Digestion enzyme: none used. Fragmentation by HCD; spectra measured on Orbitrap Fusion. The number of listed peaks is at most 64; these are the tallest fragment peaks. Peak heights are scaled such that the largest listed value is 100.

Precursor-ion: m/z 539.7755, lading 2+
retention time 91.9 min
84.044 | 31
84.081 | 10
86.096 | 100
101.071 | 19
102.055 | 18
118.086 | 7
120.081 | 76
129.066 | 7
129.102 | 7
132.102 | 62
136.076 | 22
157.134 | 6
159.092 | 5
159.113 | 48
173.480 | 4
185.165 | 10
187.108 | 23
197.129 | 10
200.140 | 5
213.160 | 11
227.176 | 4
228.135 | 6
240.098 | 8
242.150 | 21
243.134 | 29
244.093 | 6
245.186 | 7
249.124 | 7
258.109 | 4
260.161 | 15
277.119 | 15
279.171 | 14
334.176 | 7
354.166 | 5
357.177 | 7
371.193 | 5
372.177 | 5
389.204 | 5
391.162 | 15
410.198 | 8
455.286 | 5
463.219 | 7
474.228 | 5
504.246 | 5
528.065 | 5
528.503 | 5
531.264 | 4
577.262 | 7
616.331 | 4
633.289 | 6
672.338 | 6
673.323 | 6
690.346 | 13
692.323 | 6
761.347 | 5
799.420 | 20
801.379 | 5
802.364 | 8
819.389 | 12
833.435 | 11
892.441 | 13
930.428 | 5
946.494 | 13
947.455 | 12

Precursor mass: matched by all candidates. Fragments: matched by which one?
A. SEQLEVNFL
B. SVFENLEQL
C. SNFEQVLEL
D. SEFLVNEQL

Final answer: B, SVFENLEQL.

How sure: very strong, 99%
Fragment annotation:
mz,ion
132.10,y1
260.16,y2
389.20,y3
616.33,y5
892.44,y7
187.11,b2
334.18,b3
463.22,b4
577.26,b5
690.35,b6
819.39,b7
947.46,b8
242.15,y2-H2O
243.13,y2-NH3
371.19,y3-H2O
372.18,y3-NH3
672.34,b6-H2O
673.32,b6-NH3
801.38,b7-H2O
802.36,b7-NH3
930.43,b8-NH3
159.11,a2
531.26,p-NH3++
200.14,int(NL-CO)
228.14,int(NL)
240.10,int(EQ-H2O)
244.09,int(EN)
249.12,int(FE-CO)
258.11,int(EQ)
277.12,int(FE)
357.18,int(ENL)
391.16,int(FEN)
504.25,int(FENL)
84.04,imm(E-H2O)
86.10,imm(L/I)
101.07,imm(Q)
102.06,imm(E)
120.08,imm(F)